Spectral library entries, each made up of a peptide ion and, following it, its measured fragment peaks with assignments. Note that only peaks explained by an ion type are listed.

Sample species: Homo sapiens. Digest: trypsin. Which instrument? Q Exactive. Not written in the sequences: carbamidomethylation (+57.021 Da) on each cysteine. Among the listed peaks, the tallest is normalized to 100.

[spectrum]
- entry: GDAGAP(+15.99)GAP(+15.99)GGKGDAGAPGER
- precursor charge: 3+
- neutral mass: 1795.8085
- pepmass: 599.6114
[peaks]
(101.07,13.6) int(AG-CO)
(127.09,5.6) int(PG-CO)
(129.07,29.7) int(AG)
(143.08,23.2) int(P(+15.99)G-CO)
(145.06,6.0) a2
(155.08,18.4) int(PG)
(158.09,4.6) y1-NH3
(171.08,75.3) int(P(+15.99)G)
(173.06,15.4) b2
(175.12,23.8) y1
(186.12,19.1) int(GK)
(187.07,9.3) int(DA)
(200.10,9.3) int(AGA)
(226.08,7.5) b3-H2O
(226.12,5.1) int(GAP)
(228.10,14.4) int(P(+15.99)GG)
(242.11,41.9) int(GAP(+15.99))
(243.15,5.9) int(GGK)
(244.09,28.2) b3
(283.10,19.7) b4-H2O
(299.14,5.4) int(GAP(+15.99)G)
(301.11,24.8) b4
(344.16,10.7) y3-NH3
(354.14,5.3) b5-H2O
(356.19,25.3) int(P(+15.99)GGK)
(372.15,13.9) b5
(413.21,5.0) int(P(+15.99)GGKG)
(441.21,17.7) y4-NH3
(458.24,29.9) y4
(507.75,6.5) y11^2+
(528.24,9.6) int(P(+15.99)GGKGD)
(583.78,6.5) y13-H2O^2+
(586.30,16.3) y6
(592.79,100.0) y13^2+
(628.30,13.1) y14^2+
(656.82,7.1) y15^2+
(657.33,41.2) y7
(713.34,50.2) y16^2+
(772.36,10.7) y8
(829.38,45.6) y9
(957.48,5.9) y10
(1014.50,6.8) y11
(1071.52,7.9) y12
(1184.57,25.2) y13
Conf.: 90%